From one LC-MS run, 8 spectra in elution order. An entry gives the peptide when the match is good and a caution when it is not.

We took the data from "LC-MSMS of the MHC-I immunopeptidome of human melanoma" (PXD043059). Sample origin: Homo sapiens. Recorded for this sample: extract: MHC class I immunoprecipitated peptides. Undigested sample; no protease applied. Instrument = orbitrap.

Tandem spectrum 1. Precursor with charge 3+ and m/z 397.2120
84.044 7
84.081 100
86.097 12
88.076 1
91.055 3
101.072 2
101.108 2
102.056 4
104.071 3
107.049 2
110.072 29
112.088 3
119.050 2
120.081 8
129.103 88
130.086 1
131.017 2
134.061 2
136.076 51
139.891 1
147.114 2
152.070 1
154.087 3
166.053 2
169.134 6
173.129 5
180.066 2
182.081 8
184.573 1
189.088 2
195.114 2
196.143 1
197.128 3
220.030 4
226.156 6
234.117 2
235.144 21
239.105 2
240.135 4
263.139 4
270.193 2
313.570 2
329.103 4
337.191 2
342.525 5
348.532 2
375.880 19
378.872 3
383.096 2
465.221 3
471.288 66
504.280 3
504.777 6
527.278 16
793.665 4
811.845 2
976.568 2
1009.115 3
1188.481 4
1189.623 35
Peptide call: no peptide assigned

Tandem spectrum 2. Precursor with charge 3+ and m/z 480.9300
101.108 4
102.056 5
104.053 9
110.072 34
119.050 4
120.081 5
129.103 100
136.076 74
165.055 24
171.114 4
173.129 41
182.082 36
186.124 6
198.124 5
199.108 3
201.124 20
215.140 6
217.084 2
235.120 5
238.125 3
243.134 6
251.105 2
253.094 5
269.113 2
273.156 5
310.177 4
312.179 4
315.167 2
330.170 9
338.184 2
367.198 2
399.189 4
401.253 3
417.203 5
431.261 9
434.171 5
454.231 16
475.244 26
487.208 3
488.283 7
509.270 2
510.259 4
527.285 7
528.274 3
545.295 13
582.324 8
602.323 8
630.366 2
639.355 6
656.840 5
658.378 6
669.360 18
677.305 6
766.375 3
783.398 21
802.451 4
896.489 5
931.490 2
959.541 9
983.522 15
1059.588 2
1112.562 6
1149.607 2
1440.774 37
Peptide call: LSKESLNHALELS
Confidence in the match: 0.98
Interpreted peaks:
101.108 4 imm(K)
102.056 5 imm(E)
104.053 9 ?
110.072 34 imm(H)
119.050 4 ?
120.081 5 ?
129.103 100 ?
136.076 74 ?
165.055 24 ?
171.114 4 ?
173.129 41 a2
182.082 36 ?
186.124 6 ?
198.124 5 ?
199.108 3 ?
201.124 20 b2
215.140 6 ?
217.084 2 ?
235.120 5 ?
238.125 3 ?
243.134 6 ?
251.105 2 ?
253.094 5 ?
269.113 2 ?
273.156 5 ?
310.177 4 ?
312.179 4 ?
315.167 2 internal SLN
330.170 9 y3-H2O
338.184 2 ?
367.198 2 ?
399.189 4 ?
401.253 3 ?
417.203 5 ?
431.261 9 ?
434.171 5 ?
454.231 16 ?
475.244 26 ?
487.208 3 ?
488.283 7 ?
509.270 2 ?
510.259 4 ?
527.285 7 b5-H2O
528.274 3 b5-NH3
545.295 13 b5
582.324 8 ?
602.323 8 ?
630.366 2 ?
639.355 6 ?
656.840 5 ?
658.378 6 b6
669.360 18 y6
677.305 6 ?
766.375 3 y7-NH3
783.398 21 y7
802.451 4 ?
896.489 5 y8
931.490 2 ?
959.541 9 ?
983.522 15 y9
1059.588 2 ?
1112.562 6 y10
1149.607 2 ?
1440.774 37 p

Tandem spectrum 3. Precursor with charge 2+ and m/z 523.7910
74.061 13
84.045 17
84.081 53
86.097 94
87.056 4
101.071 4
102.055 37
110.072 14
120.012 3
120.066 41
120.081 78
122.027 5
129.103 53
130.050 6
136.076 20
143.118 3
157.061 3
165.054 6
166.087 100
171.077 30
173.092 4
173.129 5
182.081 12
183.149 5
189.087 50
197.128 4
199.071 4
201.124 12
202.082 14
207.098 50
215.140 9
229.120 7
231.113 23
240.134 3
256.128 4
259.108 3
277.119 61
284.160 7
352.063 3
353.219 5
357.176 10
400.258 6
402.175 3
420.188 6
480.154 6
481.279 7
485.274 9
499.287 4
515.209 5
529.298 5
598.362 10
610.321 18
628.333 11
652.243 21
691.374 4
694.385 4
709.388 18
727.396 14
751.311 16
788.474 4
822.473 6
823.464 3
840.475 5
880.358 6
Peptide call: ELKQEVIST
Confidence in the match: 0.95
Interpreted peaks:
74.061 13 imm(T)
84.045 17 imm(E-H2O)
84.081 53 imm(K-NH3)
86.097 94 imm(L/I)
87.056 4 ?
101.071 4 imm(Q)
102.055 37 a1
110.072 14 ?
120.012 3 ?
120.066 41 y1
120.081 78 ?
122.027 5 ?
129.103 53 ?
130.050 6 ?
136.076 20 ?
143.118 3 ?
157.061 3 ?
165.054 6 ?
166.087 100 ?
171.077 30 ?
173.092 4 ?
173.129 5 ?
182.081 12 ?
183.149 5 ?
189.087 50 y2-H2O
197.128 4 ?
199.071 4 ?
201.124 12 ?
202.082 14 ?
207.098 50 y2
215.140 9 a2
229.120 7 ?
231.113 23 ?
240.134 3 ?
256.128 4 ?
259.108 3 ?
277.119 61 ?
284.160 7 ?
352.063 3 ?
353.219 5 b3-H2O
357.176 10 internal QEV
400.258 6 ?
402.175 3 ?
420.188 6 ?
480.154 6 ?
481.279 7 b4-H2O
485.274 9 internal KQEV
499.287 4 b4
515.209 5 ?
529.298 5 ?
598.362 10 ?
610.321 18 b5-H2O
628.333 11 b5
652.243 21 ?
691.374 4 ?
694.385 4 ?
709.388 18 b6-H2O
727.396 14 b6
751.311 16 ?
788.474 4 ?
822.473 6 b7-H2O
823.464 3 b7-NH3
840.475 5 b7
880.358 6 ?

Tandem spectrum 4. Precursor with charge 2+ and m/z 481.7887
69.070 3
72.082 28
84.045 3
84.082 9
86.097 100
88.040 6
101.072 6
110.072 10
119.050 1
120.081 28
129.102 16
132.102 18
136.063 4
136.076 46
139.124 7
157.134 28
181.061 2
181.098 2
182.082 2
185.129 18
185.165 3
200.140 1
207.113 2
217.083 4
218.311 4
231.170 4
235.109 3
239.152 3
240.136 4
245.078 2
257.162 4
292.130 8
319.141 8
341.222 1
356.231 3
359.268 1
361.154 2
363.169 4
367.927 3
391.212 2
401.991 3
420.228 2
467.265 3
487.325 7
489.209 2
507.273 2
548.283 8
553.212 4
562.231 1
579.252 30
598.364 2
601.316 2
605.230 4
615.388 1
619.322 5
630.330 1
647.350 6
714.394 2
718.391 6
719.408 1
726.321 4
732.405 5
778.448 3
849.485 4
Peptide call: IAYQKQVI
Confidence in the match: 0.95
Interpreted peaks:
69.070 3 ?
72.082 28 imm(V)
84.045 3 imm(Q-NH3)
84.082 9 imm(K-NH3)
86.097 100 imm(L/I)
88.040 6 ?
101.072 6 imm(Q)
110.072 10 ?
119.050 1 ?
120.081 28 ?
129.102 16 ?
132.102 18 y1
136.063 4 ?
136.076 46 imm(Y)
139.124 7 ?
157.134 28 a2
181.061 2 ?
181.098 2 ?
182.082 2 ?
185.129 18 b2
185.165 3 ?
200.140 1 ?
207.113 2 internal AY-CO
217.083 4 ?
218.311 4 ?
231.170 4 y2
235.109 3 internal AY
239.152 3 ?
240.136 4 ?
245.078 2 ?
257.162 4 internal QK
292.130 8 internal YQ
319.141 8 ?
341.222 1 ?
356.231 3 internal KQV
359.268 1 ?
361.154 2 ?
363.169 4 internal AYQ
367.927 3 ?
391.212 2 ?
401.991 3 ?
420.228 2 internal YQK
467.265 3 ?
487.325 7 y4
489.209 2 ?
507.273 2 ?
548.283 8 internal YQKQ
553.212 4 ?
562.231 1 ?
579.252 30 ?
598.364 2 ?
601.316 2 ?
605.230 4 ?
615.388 1 y5
619.322 5 ?
630.330 1 ?
647.350 6 ?
714.394 2 b6-H2O
718.391 6 ?
719.408 1 ?
726.321 4 ?
732.405 5 b6
778.448 3 y6
849.485 4 y7

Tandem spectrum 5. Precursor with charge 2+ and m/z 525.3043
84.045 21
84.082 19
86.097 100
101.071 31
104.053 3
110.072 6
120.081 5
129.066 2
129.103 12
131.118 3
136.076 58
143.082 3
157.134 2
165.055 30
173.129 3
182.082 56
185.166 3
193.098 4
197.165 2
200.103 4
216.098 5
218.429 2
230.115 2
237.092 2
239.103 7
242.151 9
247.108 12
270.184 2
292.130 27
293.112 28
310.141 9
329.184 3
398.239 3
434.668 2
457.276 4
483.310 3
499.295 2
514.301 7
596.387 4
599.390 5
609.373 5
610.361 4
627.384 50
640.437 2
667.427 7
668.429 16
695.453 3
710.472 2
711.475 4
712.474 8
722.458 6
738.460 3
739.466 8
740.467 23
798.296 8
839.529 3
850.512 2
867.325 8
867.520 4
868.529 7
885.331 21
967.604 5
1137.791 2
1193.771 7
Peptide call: KTQVGLIQY
Confidence in the match: 0.95
Interpreted peaks:
84.045 21 imm(Q-NH3)
84.082 19 imm(K-NH3)
86.097 100 imm(L/I)
101.071 31 imm(Q)
104.053 3 ?
110.072 6 ?
120.081 5 ?
129.066 2 ?
129.103 12 ?
131.118 3 ?
136.076 58 imm(Y)
143.082 3 ?
157.134 2 ?
165.055 30 ?
173.129 3 ?
182.082 56 y1
185.166 3 ?
193.098 4 ?
197.165 2 ?
200.103 4 ?
216.098 5 ?
218.429 2 ?
230.115 2 internal TQ
237.092 2 ?
239.103 7 ?
242.151 9 internal IQ
247.108 12 ?
270.184 2 internal VGL
292.130 27 y2-H2O
293.112 28 y2-NH3
310.141 9 y2
329.184 3 internal TQV
398.239 3 internal QVGL
434.668 2 ?
457.276 4 b4
483.310 3 ?
499.295 2 ?
514.301 7 b5
596.387 4 ?
599.390 5 a6
609.373 5 b6-H2O
610.361 4 b6-NH3
627.384 50 b6
640.437 2 ?
667.427 7 ?
668.429 16 ?
695.453 3 ?
710.472 2 ?
711.475 4 ?
712.474 8 a7
722.458 6 b7-H2O
738.460 3 ?
739.466 8 ?
740.467 23 b7
798.296 8 ?
839.529 3 ?
850.512 2 b8-H2O
867.325 8 ?
867.520 4 ?
868.529 7 b8
885.331 21 ?
967.604 5 ?
1137.791 2 ?
1193.771 7 ?

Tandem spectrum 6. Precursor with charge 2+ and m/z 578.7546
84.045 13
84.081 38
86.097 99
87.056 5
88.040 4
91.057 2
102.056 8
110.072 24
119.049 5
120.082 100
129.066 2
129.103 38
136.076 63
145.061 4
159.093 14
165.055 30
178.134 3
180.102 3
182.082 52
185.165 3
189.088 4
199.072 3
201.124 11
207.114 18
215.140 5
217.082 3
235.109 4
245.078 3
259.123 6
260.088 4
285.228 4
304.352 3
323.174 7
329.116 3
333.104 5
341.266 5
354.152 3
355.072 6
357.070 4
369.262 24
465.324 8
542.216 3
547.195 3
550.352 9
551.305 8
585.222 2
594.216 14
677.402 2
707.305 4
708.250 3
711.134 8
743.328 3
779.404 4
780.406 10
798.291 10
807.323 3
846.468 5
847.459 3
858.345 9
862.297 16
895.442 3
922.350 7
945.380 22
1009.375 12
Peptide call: unknown

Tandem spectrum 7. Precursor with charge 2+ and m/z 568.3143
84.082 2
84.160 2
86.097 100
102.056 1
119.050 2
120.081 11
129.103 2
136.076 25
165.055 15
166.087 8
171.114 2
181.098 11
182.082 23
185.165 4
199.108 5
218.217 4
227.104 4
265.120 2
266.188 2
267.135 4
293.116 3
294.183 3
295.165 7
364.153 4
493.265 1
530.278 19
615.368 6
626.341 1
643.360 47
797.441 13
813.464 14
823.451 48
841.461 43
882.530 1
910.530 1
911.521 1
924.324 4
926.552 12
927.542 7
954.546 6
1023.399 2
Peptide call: RMLELPTIY
Confidence in the match: 0.80
Interpreted peaks:
84.082 2 ?
84.160 2 ?
86.097 100 imm(L/I)
102.056 1 imm(E)
119.050 2 ?
120.081 11 ?
129.103 2 ?
136.076 25 imm(Y)
165.055 15 ?
166.087 8 ?
171.114 2 internal PT-CO
181.098 11 internal PT-H2O
182.082 23 y1
185.165 4 ?
199.108 5 internal PT
218.217 4 ?
227.104 4 ?
265.120 2 ?
266.188 2 ?
267.135 4 ?
293.116 3 ?
294.183 3 ?
295.165 7 y2
364.153 4 ?
493.265 1 y4
530.278 19 b4
615.368 6 a5
626.341 1 ?
643.360 47 b5
797.441 13 ?
813.464 14 a7
823.451 48 b7-H2O
841.461 43 b7
882.530 1 ?
910.530 1 ?
911.521 1 ?
924.324 4 ?
926.552 12 a8
927.542 7 ?
954.546 6 b8
1023.399 2 ?

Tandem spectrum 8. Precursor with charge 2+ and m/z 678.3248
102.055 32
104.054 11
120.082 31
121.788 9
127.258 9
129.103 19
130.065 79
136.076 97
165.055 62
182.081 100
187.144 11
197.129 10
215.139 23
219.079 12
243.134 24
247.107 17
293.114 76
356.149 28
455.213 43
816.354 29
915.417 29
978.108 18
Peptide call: unidentified